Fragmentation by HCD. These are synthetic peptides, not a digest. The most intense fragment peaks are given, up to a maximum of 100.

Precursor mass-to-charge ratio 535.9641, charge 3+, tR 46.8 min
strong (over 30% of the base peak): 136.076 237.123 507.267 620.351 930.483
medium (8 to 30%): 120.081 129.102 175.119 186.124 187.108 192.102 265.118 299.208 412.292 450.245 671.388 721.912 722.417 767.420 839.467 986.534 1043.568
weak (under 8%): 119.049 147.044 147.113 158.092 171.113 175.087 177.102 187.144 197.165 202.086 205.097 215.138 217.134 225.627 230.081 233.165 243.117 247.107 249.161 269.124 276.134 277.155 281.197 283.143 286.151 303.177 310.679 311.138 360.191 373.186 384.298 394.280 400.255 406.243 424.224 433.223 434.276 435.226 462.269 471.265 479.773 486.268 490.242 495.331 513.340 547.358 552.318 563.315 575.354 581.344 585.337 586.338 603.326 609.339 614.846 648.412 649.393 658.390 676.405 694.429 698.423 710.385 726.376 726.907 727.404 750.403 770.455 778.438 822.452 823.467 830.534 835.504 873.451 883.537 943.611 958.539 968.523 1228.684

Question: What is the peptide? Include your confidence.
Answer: YTLGKIYFIGFQR
ID confidence: 0.99

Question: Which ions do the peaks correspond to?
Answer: 507.267 = y4, 136.076 = Y immonium, 930.483 = y7, 620.351 = y5, 237.123 = a2, 767.420 = y6, 1043.568 = y8, 186.124 = internal GK, 120.081 = F immonium, 265.118 = b2, 299.208 = internal LGK, 412.292 = internal LGKI, 986.534 = b8, 450.245 = y3, 671.388 = y11^2+, 175.119 = y1, 721.912 = y12^2+, 839.467 = b7, 614.846 = y10^2+, 247.107 = b2-18, 676.405 = b6, 303.177 = y2, 586.338 = y9^2+, 187.144 = internal TL-28, 286.151 = y2-17, 658.390 = b6-18, 490.242 = y4-17, 462.269 = internal GKIY, 1228.684 = y10, 177.102 = internal GF-28, 360.191 = b3-18, 277.155 = internal IY, 563.315 = b5, 283.143 = internal YF-28, 424.224 = internal IYF, 215.138 = internal TL, 249.161 = internal IY-28, 400.255 = internal TLGK, 311.138 = internal YF, 310.679 = y5^2+, 968.523 = b8-18, 648.412 = a6, 171.113 = internal LG, 205.097 = internal GF, 958.539 = a8, 552.318 = internal KIYF, 276.134 = internal FQ, 603.326 = y5-17, 225.627 = y3^2+, 433.223 = y3-17, 158.092 = y1-17, 435.226 = b4

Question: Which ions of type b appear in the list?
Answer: b2, b4, b5, b6, b7 and b8.